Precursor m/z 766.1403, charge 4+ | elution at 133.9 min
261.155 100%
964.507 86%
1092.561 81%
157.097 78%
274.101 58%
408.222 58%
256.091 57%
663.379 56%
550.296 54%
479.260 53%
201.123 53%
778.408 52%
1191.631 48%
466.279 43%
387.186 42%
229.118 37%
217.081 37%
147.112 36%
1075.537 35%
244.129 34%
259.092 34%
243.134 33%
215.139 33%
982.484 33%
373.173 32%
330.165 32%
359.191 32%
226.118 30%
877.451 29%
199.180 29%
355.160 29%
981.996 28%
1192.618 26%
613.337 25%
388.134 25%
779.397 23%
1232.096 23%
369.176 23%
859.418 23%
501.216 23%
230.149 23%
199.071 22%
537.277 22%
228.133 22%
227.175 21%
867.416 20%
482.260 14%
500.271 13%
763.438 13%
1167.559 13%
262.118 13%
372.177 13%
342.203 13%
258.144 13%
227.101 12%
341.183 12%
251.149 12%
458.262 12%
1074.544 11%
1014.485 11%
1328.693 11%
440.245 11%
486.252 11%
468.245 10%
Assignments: y1 +K at 147.112; y2 +N at 261.155; y3 +F at 408.222; y4 +A at 479.260; y5 +A at 550.296; y6 +I at 663.379; y7 +D at 778.408; y9 +SV at 964.507; y10 +Q at 1092.561; y11 +V at 1191.631; y17^2 at 981.996; y21^2 at 1232.096; b2 +VG at 157.097; b3 +T at 258.144; b4 +D at 373.173; b5 +L at 486.252; b12 at 1328.693; b15^2 +FEE at 867.416; y2-17 at 244.129; y10-18 at 1074.544; y10-17 at 1075.537; b4-18 at 355.160; b5-18 at 468.245; a3 at 230.149; a5 at 458.262; internal TD-18 at 199.071; internal LL-28 at 199.180; internal DL-28 at 201.123; internal IT at 215.139; internal TD at 217.081; internal LL at 227.175; internal VQ at 228.133; internal DL at 229.118; internal LE at 243.134; internal GTD-18 at 256.091; internal EE at 259.092; internal FN at 262.118; internal GTD at 274.101; internal TDL at 330.165; internal DLL at 342.203; internal LEE at 372.177; internal GTDL at 387.186; internal EEE at 388.134; internal LEEE at 501.216
Shortlist:
#1 VGTDLLEEEITKFEEHVQSVDIAAFNK (prob. 0.99)
Modifications: none; Formula: C136H213N33O47; Theoretical neutral mass: 3060.5292 Da; Share of listed intensity explained: 79%; Backbone bonds with an ion: 18 of 26; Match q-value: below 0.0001; Protein match: Elongation factor 1-delta (EEF1D, P29692); Organism: Homo sapiens; Residues whose order the peaks leave open: V1-G2, E7-I10, T11-K12, F13-E15, S19-V20

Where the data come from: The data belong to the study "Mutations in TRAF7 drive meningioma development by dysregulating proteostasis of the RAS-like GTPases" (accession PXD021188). Organism of origin: Homo sapiens. Sample conditions: material: primary meningeal cells; extract: tryptic digest, total proteome. The protease used was trypsin. Measurements were performed with Q Exactive HF as the instrument.